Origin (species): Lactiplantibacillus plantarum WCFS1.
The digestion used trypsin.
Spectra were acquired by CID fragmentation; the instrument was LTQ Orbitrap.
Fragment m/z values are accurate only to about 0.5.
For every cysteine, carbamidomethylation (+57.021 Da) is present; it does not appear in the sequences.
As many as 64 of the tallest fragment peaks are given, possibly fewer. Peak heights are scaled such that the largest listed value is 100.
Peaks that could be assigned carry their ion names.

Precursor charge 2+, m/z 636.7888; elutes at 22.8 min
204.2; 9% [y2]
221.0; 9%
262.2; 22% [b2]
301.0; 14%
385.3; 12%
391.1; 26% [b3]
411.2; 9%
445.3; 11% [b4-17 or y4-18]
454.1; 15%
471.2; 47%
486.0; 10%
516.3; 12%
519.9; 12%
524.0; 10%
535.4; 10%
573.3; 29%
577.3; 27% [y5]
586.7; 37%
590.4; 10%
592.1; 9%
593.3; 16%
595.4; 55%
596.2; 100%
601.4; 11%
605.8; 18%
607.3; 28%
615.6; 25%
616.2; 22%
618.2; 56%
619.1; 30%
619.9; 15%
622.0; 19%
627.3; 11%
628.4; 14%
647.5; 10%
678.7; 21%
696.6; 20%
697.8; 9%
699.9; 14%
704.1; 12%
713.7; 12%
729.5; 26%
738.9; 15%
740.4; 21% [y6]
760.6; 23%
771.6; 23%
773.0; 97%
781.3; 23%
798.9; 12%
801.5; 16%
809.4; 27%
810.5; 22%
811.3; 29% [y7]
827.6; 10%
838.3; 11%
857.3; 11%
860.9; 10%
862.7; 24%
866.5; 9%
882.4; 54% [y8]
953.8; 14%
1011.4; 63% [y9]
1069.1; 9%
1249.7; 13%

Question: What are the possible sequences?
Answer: NFEAAYNQMGK (99%)

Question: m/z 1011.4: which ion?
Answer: At m/z 1011.4 the ion is y9, which denotes the last 9 residues (EAAYNQMGK), charge 1+.

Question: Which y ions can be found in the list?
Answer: y2, y5, y6, y7, y8 and y9.

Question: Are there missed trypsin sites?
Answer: Missed sites: 0.